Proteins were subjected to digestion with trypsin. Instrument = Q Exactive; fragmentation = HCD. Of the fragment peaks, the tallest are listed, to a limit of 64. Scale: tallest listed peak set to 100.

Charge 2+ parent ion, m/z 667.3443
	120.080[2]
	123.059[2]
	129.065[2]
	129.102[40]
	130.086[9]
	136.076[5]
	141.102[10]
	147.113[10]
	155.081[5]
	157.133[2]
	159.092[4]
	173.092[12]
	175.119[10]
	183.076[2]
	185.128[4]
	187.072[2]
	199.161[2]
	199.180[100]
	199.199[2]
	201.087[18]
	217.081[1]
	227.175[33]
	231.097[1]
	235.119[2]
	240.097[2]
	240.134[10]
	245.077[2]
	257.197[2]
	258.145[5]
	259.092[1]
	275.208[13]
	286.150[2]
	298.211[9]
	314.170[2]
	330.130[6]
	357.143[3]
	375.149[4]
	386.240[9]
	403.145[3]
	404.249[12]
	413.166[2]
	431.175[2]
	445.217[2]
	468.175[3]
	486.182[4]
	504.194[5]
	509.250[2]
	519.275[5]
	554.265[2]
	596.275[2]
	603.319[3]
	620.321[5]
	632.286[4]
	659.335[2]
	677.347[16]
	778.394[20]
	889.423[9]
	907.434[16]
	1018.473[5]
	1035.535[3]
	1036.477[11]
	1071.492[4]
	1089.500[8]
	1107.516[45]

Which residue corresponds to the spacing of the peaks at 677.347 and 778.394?
Gap: 101.047 | Match: threonine (T) | Residue mass: 101.048

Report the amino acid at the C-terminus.
K = lysine.

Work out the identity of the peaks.
y1 +K at 147.113; y2 +K at 275.208; y3 +E at 404.249; y4 +D at 519.275; y5 +T at 620.321; y6 +G at 677.347; y7 +T at 778.394; y8 +E at 907.434; y9 +E at 1036.477; y10 +A at 1107.516; y10++ at 554.265; b2 +LI at 227.175; b3 +A at 298.211; y1-H2O at 129.102; y1-NH3 at 130.086; y2-H2O at 257.197; y3-H2O at 386.240; y6-H2O at 659.335; y8-H2O at 889.423; y8-H2O++ at 445.217; y9-H2O at 1018.473; y10-H2O at 1089.500; a2 at 199.180; int. IA-CO at 157.133; int. AE-CO at 173.092; int. AE-H2O at 183.076; int. IA at 185.128; int. AE at 201.087; int. TD at 217.081; int. ET at 231.097; int. EK-H2O at 240.134; int. DE at 245.077; int. EK at 258.145; int. EE at 259.092; int. IAE at 314.170; int. AEE at 330.130; int. TGTD at 375.149; int. GTDE at 403.145; int. AEET at 431.175

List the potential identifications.
LIAEETGTDEKK (prob. 0.99)

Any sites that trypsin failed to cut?
Missed cleavage count: 1; located after K11.

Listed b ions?
b2 and b3.